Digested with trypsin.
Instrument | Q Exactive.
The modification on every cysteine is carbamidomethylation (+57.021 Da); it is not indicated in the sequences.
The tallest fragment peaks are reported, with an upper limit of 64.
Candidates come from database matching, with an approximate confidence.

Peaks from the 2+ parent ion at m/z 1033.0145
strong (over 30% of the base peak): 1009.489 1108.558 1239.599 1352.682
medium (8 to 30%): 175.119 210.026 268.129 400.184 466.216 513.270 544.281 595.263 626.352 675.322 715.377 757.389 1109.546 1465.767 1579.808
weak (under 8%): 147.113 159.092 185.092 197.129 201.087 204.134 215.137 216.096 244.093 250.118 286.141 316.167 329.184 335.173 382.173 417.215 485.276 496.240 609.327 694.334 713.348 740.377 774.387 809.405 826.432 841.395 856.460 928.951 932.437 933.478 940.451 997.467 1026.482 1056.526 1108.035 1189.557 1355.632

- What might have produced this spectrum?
  AEPSTNLLMVPAFVEMMGK
Chance of being right: 99%

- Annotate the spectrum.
  147.11  y(1)
185.09  internal PS
197.13  internal VP
201.09  b(2)
204.13  y(2)
216.10  internal TN
268.13  internal PST-H2O
286.14  internal PST
316.17  internal PAF
329.18  internal TNL
335.17  y(3)
400.18  internal PSTN
466.22  y(4)
496.24  y(9)-H2O++
513.27  internal PSTNL
544.28  internal PAFVE
595.26  y(5)
626.35  internal PSTNLL
675.32  internal PAFVEM
694.33  y(6)
713.35  b(7)
809.41  b(8)-NH3
826.43  b(8)
841.40  y(7)
940.45  b(9)-NH3
1009.49  y(9)
1108.56  y(10)
1239.60  y(11)
1352.68  y(12)
1465.77  y(13)
1579.81  y(14)